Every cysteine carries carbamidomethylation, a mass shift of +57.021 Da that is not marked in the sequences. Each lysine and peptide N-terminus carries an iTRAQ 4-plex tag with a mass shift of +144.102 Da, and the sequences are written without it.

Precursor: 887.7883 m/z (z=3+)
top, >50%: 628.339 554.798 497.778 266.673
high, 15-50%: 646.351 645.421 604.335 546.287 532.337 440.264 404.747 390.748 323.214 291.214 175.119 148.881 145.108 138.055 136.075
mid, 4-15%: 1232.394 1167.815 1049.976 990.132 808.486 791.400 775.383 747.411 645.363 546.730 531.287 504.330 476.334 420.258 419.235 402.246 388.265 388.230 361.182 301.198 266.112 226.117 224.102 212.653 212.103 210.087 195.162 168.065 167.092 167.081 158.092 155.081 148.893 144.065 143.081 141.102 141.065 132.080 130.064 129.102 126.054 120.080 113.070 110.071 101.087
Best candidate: KDLYAN[+0.9840]NVLSGGTTM[+15.9949]YPGIADR
Estimated probability: 0.90
Close rivals: KDLYANN[+0.9840]VLSGGTTM[+15.9949]YPGIADR, 0.05
Too few site-determining ions to place the modification firmly.
Formula: C110[13C]6H185N29[15N]2O38S; Monoisotopic mass: 2660.3360 Da; Error: +2.7 ppm; Matched intensity: 58%; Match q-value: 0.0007; Observed mass: 2660.343 Da; Residues the ladder does not order: K1-D2, L9-M15, G18-I19, A20-D21
Ion assignments (first sequence): 175.12 is y1 +R | 361.18 is y3 +AD | 531.29 is y5 +GI | 628.34 is y6 +P | 791.40 is y7 +Y | 532.34 is b2 +KD | 266.67 is b2^2 | 645.42 is b3 +L | 323.21 is b3^2 | 808.49 is b4 +Y | 404.75 is b4^2 | 440.26 is b5^2 +A | 497.78 is b6^2 +N[+0.9840] | 554.80 is b7^2 +N | 604.34 is b8^2 +V | 158.09 is y1-NH3 | 546.29 is b7-NH3^2 | 504.33 is a2 | 155.08 is internal PG | 136.08 is imm(Y) | 145.11 is intact tag

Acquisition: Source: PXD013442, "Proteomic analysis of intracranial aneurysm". Sample species: Homo sapiens. Conditions of this sample: material: brain vessel tissue; groups in itraq mix: control and three intracranial aneurysm subgroups (pooled). The enzyme used for digestion was trypsin. Instrument: LTQ Orbitrap; fragmentation: HCD.